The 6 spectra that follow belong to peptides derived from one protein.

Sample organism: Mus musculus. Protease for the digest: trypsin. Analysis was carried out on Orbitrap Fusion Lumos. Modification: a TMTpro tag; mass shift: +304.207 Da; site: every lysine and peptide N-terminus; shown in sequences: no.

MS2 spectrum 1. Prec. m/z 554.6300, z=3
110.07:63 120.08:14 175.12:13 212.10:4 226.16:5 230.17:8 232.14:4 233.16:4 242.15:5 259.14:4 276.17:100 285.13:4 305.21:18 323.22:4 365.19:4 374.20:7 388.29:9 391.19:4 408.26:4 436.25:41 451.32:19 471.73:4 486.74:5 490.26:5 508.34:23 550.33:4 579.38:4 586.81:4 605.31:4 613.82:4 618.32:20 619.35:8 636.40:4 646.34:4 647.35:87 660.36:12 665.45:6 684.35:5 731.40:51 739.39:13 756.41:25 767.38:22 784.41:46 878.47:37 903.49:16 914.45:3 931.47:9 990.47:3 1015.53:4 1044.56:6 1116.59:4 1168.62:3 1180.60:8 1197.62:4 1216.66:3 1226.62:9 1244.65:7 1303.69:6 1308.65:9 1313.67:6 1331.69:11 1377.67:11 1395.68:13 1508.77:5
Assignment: MPNHFLQVDTR (prob. 0.99)
Peak labels: 110.07 is immonium H, 120.08 is immonium F, 175.12 is y1, 212.10 is int. PN, 242.15 is int. LQ, 259.14 is y2-17, 276.17 is y2, 285.13 is int. HF, 305.21 is cleaved tag, 391.19 is y3, 408.26 is a1, 436.25 is b1, 490.26 is y4, 586.81 is b7^2, 605.31 is y10-17^2, 613.82 is y10^2, 618.32 is y5, 619.35 is a3, 647.35 is b3, 731.40 is y6, 756.41 is a4, 767.38 is b4-17, 784.41 is b4, 878.47 is y7, 903.49 is a5, 914.45 is b5-17, 931.47 is b5, 1015.53 is y8, 1044.56 is b6, 1226.62 is y10

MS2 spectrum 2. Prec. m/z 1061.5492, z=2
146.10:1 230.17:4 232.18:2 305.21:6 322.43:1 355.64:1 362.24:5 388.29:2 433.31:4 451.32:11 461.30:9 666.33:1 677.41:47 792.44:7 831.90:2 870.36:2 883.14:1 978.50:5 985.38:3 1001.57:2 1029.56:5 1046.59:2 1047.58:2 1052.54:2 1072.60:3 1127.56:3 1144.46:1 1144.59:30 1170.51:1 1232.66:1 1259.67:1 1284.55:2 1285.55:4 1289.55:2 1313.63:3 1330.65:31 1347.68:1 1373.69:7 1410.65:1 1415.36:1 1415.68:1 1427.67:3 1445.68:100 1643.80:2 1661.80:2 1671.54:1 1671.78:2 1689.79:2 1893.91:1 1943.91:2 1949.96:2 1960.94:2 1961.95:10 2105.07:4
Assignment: GVPGREEDADDPEK (prob. 0.99)
Peak labels: 305.21 is cleaved tag, 362.24 is b1, 433.31 is a2, 451.32 is y1, 461.30 is b2, 677.41 is y3, 792.44 is y4, 978.50 is y6, 1001.57 is a7, 1029.56 is b7, 1052.54 is precursor-18^2, 1127.56 is b8-17, 1144.59 is b8, 1313.63 is b10-17, 1330.65 is b10, 1427.67 is b11-18, 1445.68 is b11, 1661.80 is y12, 1671.78 is b13

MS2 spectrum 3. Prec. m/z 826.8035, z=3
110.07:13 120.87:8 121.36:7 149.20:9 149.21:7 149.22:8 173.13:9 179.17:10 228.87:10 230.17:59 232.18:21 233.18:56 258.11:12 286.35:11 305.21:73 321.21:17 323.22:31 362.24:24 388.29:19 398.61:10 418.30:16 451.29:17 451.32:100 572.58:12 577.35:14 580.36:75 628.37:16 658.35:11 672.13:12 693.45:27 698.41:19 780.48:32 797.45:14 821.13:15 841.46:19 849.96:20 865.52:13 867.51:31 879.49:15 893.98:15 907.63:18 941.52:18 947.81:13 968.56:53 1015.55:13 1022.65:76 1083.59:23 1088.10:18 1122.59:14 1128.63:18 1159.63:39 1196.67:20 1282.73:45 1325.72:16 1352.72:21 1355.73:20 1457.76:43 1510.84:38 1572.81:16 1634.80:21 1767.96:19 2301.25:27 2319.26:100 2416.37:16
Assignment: GLKDMELDTSSIEK (prob. 0.99)
Peak labels: 305.21 is cleaved tag, 362.24 is b1, 451.32 is y1, 577.35 is b5^2, 580.36 is y2, 693.45 is y3, 698.41 is b7^2, 780.48 is y4, 797.45 is b9-18^2, 821.13 is precursor-17^3, 841.46 is b10-17^2, 849.96 is b10^2, 867.51 is y5, 907.63 is b3, 941.52 is b12-17^2, 968.56 is y6, 1022.65 is b4, 1083.59 is y7, 1196.67 is y8, 1282.73 is b6, 1325.72 is y9, 1510.84 is b8, 1767.96 is b11-18

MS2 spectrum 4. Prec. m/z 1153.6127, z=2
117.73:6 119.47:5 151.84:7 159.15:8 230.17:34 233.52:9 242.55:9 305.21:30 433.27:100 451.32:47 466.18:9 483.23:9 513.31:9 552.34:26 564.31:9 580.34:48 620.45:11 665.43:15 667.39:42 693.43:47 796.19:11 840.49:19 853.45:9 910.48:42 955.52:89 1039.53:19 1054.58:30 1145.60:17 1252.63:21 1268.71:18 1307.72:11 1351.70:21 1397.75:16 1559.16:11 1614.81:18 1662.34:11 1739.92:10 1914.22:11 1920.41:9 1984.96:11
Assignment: QFIFDVVNEGGESEK (prob. 0.99)
Peak labels: 305.21 is cleaved tag, 433.27 is b1, 451.32 is y1, 552.34 is a2, 580.34 is b2, 665.43 is a3, 667.39 is y3, 693.43 is b3, 840.49 is b4, 853.45 is y5, 910.48 is y6, 955.52 is b5, 1039.53 is y7, 1054.58 is b6, 1252.63 is y9, 1351.70 is y10

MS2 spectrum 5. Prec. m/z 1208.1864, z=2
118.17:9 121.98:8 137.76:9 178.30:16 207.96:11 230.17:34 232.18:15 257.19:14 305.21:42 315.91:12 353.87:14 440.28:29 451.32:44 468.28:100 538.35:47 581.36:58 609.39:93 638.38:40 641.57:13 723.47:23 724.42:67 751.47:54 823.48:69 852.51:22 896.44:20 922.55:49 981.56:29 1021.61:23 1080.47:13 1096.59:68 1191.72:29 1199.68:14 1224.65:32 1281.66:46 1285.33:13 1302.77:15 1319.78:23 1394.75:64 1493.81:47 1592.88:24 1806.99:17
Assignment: YLGLTEDQGLVVVDASK (prob. 0.99)
Peak labels: 305.21 is cleaved tag, 440.28 is a1, 451.32 is y1, 468.28 is b1, 538.35 is y2, 581.36 is b2, 609.39 is y3, 638.38 is b3, 723.47 is a4, 724.42 is y4, 751.47 is b4, 823.48 is y5, 852.51 is b5, 922.55 is y6, 981.56 is b6, 1096.59 is b7, 1191.72 is y9, 1199.68 is precursor-17^2, 1224.65 is b8, 1281.66 is b9, 1302.77 is y10-17, 1319.78 is y10, 1394.75 is b10, 1493.81 is b11, 1592.88 is b12, 1806.99 is b14

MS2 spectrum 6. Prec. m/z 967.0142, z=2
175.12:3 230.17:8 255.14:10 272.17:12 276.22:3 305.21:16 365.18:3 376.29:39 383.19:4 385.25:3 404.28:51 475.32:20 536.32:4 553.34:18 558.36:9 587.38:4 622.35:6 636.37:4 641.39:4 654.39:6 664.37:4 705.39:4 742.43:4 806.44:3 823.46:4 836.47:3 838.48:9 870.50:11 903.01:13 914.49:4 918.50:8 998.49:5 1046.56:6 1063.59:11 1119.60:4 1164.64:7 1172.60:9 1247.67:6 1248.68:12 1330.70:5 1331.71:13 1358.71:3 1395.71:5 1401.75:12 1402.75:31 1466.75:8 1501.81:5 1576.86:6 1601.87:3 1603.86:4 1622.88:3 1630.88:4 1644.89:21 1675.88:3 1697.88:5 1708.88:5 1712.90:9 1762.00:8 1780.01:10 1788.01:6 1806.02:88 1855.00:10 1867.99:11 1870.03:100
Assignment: VAM(+15.99)M(+15.99)TQPPSTPALPR (prob. 0.99)
Peak labels: 175.12 is y1, 255.14 is y2-17, 272.17 is y2, 305.21 is cleaved tag, 376.29 is a1, 383.19 is int. PPST, 385.25 is y3, 404.28 is b1, 475.32 is b2, 536.32 is y5-17, 553.34 is y5, 558.36 is b3-64, 622.35 is b3, 654.39 is y6, 705.39 is b4-64, 806.44 is b5-64, 838.48 is y8, 918.50 is y9-17, 998.49 is b6, 1046.56 is y10-17, 1063.59 is y10, 1164.64 is y11, 1247.67 is y12-64

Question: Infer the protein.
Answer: Ryanodine receptor 1 (Ryr1, E9PZQ0).